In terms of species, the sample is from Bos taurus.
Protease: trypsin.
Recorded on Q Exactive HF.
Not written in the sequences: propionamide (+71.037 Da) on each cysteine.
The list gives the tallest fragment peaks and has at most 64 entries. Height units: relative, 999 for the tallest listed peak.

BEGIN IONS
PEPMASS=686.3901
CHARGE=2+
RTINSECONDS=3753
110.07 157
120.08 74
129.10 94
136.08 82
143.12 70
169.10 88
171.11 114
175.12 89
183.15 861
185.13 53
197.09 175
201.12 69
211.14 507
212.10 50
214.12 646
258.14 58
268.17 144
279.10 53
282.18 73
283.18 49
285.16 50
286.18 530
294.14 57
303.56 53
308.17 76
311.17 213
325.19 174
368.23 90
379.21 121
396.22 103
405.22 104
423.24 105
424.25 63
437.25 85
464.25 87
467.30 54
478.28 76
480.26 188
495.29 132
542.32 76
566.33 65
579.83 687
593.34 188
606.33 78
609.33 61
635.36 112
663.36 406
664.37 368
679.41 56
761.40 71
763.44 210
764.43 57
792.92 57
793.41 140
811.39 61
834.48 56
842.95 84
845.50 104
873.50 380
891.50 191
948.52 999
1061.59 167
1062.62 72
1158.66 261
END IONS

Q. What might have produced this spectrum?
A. VNPLGGAVALGHPLG
Confidence: firm

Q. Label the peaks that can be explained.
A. 286.18 = y3; 423.24 = y4; 480.26 = y5; 593.34 = y6; 664.37 = y7; 763.44 = y8; 834.48 = y9; 891.50 = y10; 948.52 = y11; 1158.66 = y13; 579.83 = y13^2+; 214.12 = b2; 311.17 = b3; 424.25 = b4; 609.33 = b7; 171.11 = y2-H2O; 268.17 = y3-H2O; 405.22 = y4-H2O; 197.09 = b2-NH3; 294.14 = b3-NH3; 464.25 = b5-NH3; 283.18 = a3; 183.15 = int. PL-CO; 185.13 = int. AL; 211.14 = int. PL; 212.10 = int. NP; 285.16 = int. GGAV; 325.19 = int. NPL; 379.21 = int. ALGH; 396.22 = int. PLGGA; 495.29 = int. PLGGAV; 110.07 = immonium H

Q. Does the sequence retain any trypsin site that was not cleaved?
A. None were missed.

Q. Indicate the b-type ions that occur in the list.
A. b2, b3, b4 and b7.

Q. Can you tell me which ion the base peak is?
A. The peak at m/z 948.52 is the ion y11, which here means the last 11 residues (GGAVALGHPLG), charge 1+.